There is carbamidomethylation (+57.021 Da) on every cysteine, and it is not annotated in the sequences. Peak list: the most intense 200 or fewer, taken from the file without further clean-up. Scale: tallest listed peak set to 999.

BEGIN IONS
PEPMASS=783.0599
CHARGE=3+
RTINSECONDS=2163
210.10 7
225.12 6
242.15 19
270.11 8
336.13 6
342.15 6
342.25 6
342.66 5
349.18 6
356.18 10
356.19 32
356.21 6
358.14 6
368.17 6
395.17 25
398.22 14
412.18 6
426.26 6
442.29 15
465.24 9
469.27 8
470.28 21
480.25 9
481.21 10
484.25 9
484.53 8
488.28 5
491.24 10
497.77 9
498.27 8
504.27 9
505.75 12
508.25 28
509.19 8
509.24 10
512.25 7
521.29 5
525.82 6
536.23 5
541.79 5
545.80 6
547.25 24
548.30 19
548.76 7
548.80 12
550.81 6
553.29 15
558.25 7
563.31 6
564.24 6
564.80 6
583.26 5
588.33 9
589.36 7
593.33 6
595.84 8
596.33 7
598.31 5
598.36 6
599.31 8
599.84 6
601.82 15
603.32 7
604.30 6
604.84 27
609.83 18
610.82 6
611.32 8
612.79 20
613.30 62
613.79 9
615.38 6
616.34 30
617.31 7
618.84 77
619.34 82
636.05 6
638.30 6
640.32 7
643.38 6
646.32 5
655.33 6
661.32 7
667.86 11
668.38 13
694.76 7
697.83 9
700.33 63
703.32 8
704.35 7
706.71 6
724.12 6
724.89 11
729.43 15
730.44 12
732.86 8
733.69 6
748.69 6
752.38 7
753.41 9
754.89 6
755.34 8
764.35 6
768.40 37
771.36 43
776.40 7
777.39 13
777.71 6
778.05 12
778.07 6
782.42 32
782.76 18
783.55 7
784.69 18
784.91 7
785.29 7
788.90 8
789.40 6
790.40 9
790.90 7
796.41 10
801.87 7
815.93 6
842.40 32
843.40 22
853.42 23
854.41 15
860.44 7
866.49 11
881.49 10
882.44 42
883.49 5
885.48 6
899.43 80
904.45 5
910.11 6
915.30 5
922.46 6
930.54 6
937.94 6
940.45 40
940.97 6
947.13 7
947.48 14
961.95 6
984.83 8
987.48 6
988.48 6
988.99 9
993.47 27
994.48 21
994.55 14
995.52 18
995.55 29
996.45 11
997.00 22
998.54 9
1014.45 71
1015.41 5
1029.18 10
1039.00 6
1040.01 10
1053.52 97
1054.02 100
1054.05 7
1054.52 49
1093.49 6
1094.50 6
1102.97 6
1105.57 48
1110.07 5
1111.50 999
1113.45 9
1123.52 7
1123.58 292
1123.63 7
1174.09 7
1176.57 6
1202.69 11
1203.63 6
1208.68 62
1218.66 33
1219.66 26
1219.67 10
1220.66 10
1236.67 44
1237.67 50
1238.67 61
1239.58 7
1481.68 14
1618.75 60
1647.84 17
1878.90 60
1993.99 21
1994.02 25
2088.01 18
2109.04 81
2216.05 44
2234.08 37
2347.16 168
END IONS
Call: IQNLFIHQELPN[Deamidated]GAASTYSSR - almost certain
Molecular formula: C103H159N29O34
Calculated mass: 2346.1604 Da
Precursor mass error: -1.1 ppm
Cleavages seen: 18 of 20
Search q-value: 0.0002
Source protein: YjgP/YjgQ family membrane permease (CCNA_01762, A0A0H3C867)
Position in protein: 170-190
Protein's organism: Caulobacter vibrioides
Neutral mass: 2346.158 Da
Ion assignments: 242.15 is b2, 270.11 is PN[Deamidated]G internal, 342.15 is y6-17^2+, 349.18 is y3, 356.19 is b3, 395.17 is HQE internal, 398.22 is FIH internal, 412.18 is PN[Deamidated]GAA internal, 469.27 is b4, 497.77 is b8^2+, 508.25 is IHQE internal, 512.25 is y4, 547.25 is y11-18^2+, 553.29 is b9-18^2+, 599.31 is b5-17, 609.83 is b10-18^2+, 612.79 is y12^2+, 613.30 is y5, 616.34 is b5, 618.84 is b10^2+, 619.34 is b10^2+ 13C, 700.33 is y6, 724.89 is b12^2+, 729.43 is b6, 730.44 is b6 13C, 771.36 is y7, 777.39 is prec-17^3+, 788.90 is b14^2+, 789.40 is b14^2+ 13C, 815.93 is b15-17^2+, 842.40 is y8, 843.40 is y8 13C, 866.49 is b7, 899.43 is y9, 987.48 is y18-18^2+, 994.55 is b8, 996.45 is y10-18, 1014.45 is y10, 1053.52 is y19^2+, 1054.02 is y19^2+ 13C, 1054.52 is y19^2+ 13C2, 1093.49 is y11-18, 1094.50 is y11-18 13C, 1105.57 is b9-18, 1111.50 is y11, 1123.58 is b9, 1174.09 is prec^2+, 1208.68 is a10, 1218.66 is b10-18, 1219.66 is b10-18 13C, 1219.67 is b10-18 13C, 1220.66 is b10-18 13C2, 1236.67 is b10, 1237.67 is b10 13C, 1238.67 is b10 13C2, 1481.68 is y14, 1618.75 is y15, 1647.84 is b15, 1878.90 is y17, 2088.01 is y19-18, 2216.05 is y20-18, 2234.08 is y20, 2347.16 is prec

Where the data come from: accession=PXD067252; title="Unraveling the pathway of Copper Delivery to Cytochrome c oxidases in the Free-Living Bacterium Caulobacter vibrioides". The sample was prepared from Caulobacter vibrioides NA1000. Recorded for this sample: strain: NA1000; material: whole cells. The digest was prepared with trypsin. Which instrument? timsTOF Pro.